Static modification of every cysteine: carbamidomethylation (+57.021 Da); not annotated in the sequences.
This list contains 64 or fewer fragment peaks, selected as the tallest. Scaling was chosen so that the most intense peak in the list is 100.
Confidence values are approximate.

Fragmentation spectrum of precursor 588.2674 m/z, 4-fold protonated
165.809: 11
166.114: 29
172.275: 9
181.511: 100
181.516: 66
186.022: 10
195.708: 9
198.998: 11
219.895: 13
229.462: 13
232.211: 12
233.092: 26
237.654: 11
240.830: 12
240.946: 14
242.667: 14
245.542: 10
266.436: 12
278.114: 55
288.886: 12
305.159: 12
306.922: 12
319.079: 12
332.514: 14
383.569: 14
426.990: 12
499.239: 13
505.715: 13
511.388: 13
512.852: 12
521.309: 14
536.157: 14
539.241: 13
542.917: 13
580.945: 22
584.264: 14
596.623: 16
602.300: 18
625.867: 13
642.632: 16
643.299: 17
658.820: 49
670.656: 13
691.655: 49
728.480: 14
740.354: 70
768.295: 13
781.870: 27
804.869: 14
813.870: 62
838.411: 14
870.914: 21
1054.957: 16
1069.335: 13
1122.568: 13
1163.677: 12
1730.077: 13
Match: YNFGEIM(+15.99)YGGHIVEDYDRR
Probability: 90%
Other possibilities: n/a
Theoretical neutral mass: 2349.0484 Da | Share of listed intensity explained: 32% | Bonds covered: 8 of 18 | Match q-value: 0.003 | Measured neutral mass: 2349.040 Da | Order not fixed by the main ion series: Y1-N2, G4-I6, G9-E14, Y16-D17
What each peak is: y2²⁺ (166.114) | b2 (278.114) | y4²⁺ (305.159) | y13³⁺ (542.917) | y16³⁺ (642.632) | y11²⁺ (658.820) | y17³⁺ (691.655) | y12²⁺ (740.354) | b14-H2O²⁺ (804.869) | b14²⁺ (813.870)

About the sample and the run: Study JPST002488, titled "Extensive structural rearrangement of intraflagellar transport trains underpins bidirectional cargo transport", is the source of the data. Sample species: Chlamydomonas reinhardtii. Recorded for this sample: strain: CC-4422 (dhc1b-3, mt+); genotype: dhc1b-3 temperature-sensitive dynein-2 heavy chain mutant; material: cilia; treatment: 34 °C for 10 hours, in situ DSSO cross-linking; medium: Tris-acetate-phosphate (TAP); extract: DSSO cross-linked peptides, size exclusion chromatography fraction; fraction: SEC A2. Proteolytic enzyme: trypsin. The instrument in this experiment was Orbitrap Eclipse.